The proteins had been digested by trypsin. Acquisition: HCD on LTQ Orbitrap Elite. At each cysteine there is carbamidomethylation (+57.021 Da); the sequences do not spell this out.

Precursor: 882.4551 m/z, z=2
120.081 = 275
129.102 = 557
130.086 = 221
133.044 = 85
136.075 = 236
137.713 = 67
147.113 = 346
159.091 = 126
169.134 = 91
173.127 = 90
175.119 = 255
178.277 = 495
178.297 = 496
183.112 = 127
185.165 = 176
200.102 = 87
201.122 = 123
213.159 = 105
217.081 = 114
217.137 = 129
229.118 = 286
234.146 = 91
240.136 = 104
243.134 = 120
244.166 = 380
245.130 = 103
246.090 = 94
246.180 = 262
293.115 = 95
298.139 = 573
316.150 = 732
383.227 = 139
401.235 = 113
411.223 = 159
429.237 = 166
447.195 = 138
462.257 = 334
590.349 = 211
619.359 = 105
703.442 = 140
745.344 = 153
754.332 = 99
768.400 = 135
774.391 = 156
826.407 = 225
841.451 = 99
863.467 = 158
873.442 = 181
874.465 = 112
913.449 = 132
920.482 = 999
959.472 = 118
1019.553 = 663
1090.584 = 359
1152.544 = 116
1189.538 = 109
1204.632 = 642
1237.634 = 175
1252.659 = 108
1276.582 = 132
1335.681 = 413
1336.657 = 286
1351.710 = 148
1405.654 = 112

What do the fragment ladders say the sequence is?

The precursor ion (m/z 882.4551, charge 2+) has a neutral mass of 1762.896 Da.

y ions in order from the C-terminus, measured from water plus a proton (19.018):
y1 147.113: +128.095 = K
y2 246.180: +99.067 = V
y4 462.257: +216.077 = possibly D + T, or E + S (order not shown)
y5 590.349: +128.092 = K
y6 703.442: +113.093 = L/I
y7 863.467: +160.025 = C(+57.02)
y8 920.482: +57.015 = G
y9 1019.553: +99.071 = V
y10 1090.584: +71.031 = A
y11 1204.632: +114.048 = N
y12 1335.681: +131.049 = M
Last y -> MH+ (whole peptide): 428.22 = a gap of unknown composition

b-ion series, N-terminus onward, starting at 1.007 (a proton):
b2 229.118: +228.111 = possibly D + L/I, or E + V, or M + P (order not shown)
b3 316.150: +87.032 = S
b4 429.237: +113.087 = L/I
b? 745.344: +316.107 = a gap of unknown composition

These singly charged ions give only part of the sequence: {228.111}SLMNAVGCLK{216.077}VK. Each L may be isoleucine.

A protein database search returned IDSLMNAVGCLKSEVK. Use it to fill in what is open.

228.111: ID, 228.111 by calculation
216.077: SE, 216.075 by calculation
Whole peptide: calculated 1762.896 Da, measured 1762.896.

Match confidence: 99%
Annotation: 129.102 [y1-H2O]; 130.086 [y1-NH3]; 133.044 [C(cam) immonium]; 147.113 [y1]; 201.122 [a2]; 217.081 [internal SE]; 217.137 [internal LM-CO]; 229.118 [b2]; 245.130 [internal LM]; 246.090 [internal MN]; 246.180 [y2]; 298.139 [b3-H2O]; 316.150 [b3]; 411.223 [b4-H2O]; 429.237 [b4]; 462.257 [y4]; 590.349 [y5]; 703.442 [y6]; 745.344 [b7]; 768.400 [y14²⁺]; 826.407 [b8-H2O]; 863.467 [y7]; 873.442 [precursor-H2O²⁺]; 920.482 [y8]; 1019.553 [y9]; 1090.584 [y10]; 1204.632 [y11]; 1335.681 [y12]